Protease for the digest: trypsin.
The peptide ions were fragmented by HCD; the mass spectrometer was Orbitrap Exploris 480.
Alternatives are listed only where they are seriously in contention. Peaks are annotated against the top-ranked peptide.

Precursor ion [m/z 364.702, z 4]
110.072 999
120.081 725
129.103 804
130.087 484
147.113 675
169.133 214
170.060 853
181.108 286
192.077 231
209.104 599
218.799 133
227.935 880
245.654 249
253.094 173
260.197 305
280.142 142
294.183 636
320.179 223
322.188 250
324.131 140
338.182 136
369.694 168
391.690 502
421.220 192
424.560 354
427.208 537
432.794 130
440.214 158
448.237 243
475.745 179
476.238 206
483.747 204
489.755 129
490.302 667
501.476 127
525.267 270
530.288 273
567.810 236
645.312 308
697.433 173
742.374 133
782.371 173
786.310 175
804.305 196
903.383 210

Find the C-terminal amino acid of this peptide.
Lysine (K).

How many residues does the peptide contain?
It has 13 residues.

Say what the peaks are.
110.07 imm(H); 129.10 y1-H2O; 120.08 imm(F); 147.11 y1; 490.30 y4; 294.18 y2; 209.10 internal AH; 130.09 y1-NH3; 424.56 y11+++; 181.11 internal AH-CO; 322.19 b3; 245.65 y4++; 448.24 y12+++; 567.81 y10++; 483.75 b9++; 475.75 y8++; 253.09 internal HD; 280.14 internal AHA; 324.13 internal AHD

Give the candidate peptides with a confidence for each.
#1 IAHALHAHDPVFK (99%)

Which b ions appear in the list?
b3 and b9.

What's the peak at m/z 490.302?
Ion y4 is the peak at m/z 490.302: the last 4 residues (PVFK), charge 1+.

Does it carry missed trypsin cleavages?
Missed cleavages: none.

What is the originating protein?
Nucleoporin NUP188 (Nup188, A0AAX6T7L1, Heterocephalus glaber), residues 103 to 115.